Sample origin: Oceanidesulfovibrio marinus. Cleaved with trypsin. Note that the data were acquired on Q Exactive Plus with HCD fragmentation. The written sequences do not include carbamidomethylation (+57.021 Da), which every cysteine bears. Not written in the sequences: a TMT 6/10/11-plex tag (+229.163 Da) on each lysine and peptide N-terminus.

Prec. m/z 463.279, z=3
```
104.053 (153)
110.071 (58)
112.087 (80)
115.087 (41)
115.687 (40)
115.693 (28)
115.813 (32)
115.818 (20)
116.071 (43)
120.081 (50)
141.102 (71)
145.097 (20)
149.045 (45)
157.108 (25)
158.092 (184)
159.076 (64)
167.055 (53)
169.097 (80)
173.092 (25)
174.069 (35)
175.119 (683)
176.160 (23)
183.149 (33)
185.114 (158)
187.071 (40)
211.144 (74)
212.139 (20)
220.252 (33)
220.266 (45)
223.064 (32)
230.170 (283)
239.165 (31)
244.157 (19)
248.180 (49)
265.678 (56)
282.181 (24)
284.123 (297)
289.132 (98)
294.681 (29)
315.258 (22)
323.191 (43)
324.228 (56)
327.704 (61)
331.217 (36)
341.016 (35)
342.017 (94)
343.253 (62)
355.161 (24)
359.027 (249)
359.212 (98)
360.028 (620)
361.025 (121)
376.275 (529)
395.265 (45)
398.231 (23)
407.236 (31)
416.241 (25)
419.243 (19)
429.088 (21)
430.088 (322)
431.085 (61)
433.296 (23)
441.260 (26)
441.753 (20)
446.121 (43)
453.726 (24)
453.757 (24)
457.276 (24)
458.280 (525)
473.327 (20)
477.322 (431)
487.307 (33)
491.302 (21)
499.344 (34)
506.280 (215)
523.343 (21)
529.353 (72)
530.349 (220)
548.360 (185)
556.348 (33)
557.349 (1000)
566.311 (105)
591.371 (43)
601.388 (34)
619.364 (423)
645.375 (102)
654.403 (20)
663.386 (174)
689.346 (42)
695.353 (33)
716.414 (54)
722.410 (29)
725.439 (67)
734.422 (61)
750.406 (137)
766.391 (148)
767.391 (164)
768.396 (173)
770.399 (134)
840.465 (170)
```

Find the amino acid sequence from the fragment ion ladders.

For precursor m/z 463.279 and charge 3+: neutral mass 1386.815 Da.

y series (read from the C-terminus; start 19.018, water plus a proton):
y1 376.275: +357.257 = K(+229.16)
y2 477.322: +101.047 = T
y3 548.360: +71.038 = A
y4 663.386: +115.026 = D
y5 734.422: +71.036 = A
Between the last y ion and the whole peptide (MH+): 653.40 = a gap of unknown composition

Reading the b ions from the N-terminus, with a proton (1.007) as the start:
b1 343.253: +342.246 = L/I with the terminal +229.16
b2 458.280: +115.027 = D
b3 557.349: +99.069 = V
b4 654.403: +97.054 = P
b5 725.439: +71.036 = A
b6 840.465: +115.026 = D
What is left from the last b ion to MH+ less water: 529.35 = a gap of unknown composition

The matching peptide is IDVPADATK; 1386.812 Da is its calculated mass. Caveat: nothing in these steps tells L from I.

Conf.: very high, 99%
Annotated peaks: 376.275 = y1 +K, 477.322 = y2 +T, 239.165 = y2(2+), 548.360 = y3 +A, 663.386 = y4 +D, 734.422 = y5 +A, 416.241 = y6(2+) +P, 343.253 = b1 +I, 458.280 = b2 +D, 557.349 = b3 +V, 654.403 = b4 +P, 725.439 = b5 +A, 840.465 = b6 +D, 530.349 = y3-18, 265.678 = y3-18(2+), 645.375 = y4-18, 323.191 = y4-18(2+), 716.414 = y5-18, 407.236 = y6-18(2+), 315.258 = a1, 529.353 = a3, 457.276 = precursor-18(3+), 284.123 = internal PAD, 355.161 = internal PADA, 230.170 = cleaved tag